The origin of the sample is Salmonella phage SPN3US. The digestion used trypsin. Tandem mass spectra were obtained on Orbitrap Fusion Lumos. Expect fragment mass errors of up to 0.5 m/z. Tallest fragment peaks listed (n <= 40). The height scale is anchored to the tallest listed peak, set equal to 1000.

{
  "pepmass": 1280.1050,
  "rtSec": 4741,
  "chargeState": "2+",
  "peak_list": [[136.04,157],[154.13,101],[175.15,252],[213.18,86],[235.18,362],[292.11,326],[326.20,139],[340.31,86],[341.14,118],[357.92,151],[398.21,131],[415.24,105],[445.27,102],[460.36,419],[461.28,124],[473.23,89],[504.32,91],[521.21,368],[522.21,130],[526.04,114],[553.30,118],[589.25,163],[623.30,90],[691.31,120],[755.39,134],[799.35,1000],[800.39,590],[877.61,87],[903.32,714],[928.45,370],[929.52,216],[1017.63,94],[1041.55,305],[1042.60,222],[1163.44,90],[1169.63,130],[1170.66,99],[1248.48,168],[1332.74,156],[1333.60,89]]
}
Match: SM[Oxidation]YQNDPDLFYKLEPIEGVER
P(correct): 0.99
Chemical formula: C114H171N27O38S
Calculated monoisotopic mass: 2558.1999 Da
Precursor error: -1.7 ppm
Matched intensity: 72%
Cleavages seen: 12 of 20
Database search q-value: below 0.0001
From protein: 5' nucleotidase, deoxy (Pyrimidine), cytosolic type C protein (NT5C) (SPN3US_0248, G5DEZ1)
Protein positions: 44-64
Organism: Salmonella phage
Measured neutral mass: 2558.195 Da
Annotation:
  136.04 immonium Y
  175.15 y1
  235.18 b2
  398.21 b3
  460.36 y4
  461.28 y4 M+1
  526.04 b4
  589.25 y5
  623.30 b5-NH3
  755.39 b6
  799.35 y7
  800.39 y7 M+1
  903.32 y15²⁺
  928.45 y8
  929.52 y8 M+1
  1017.63 y17²⁺
  1041.55 y9
  1042.60 y9 M+1
  1163.44 y19²⁺
  1169.63 y10
  1170.66 y10 M+1
  1332.74 y11
  1333.60 y11 M+1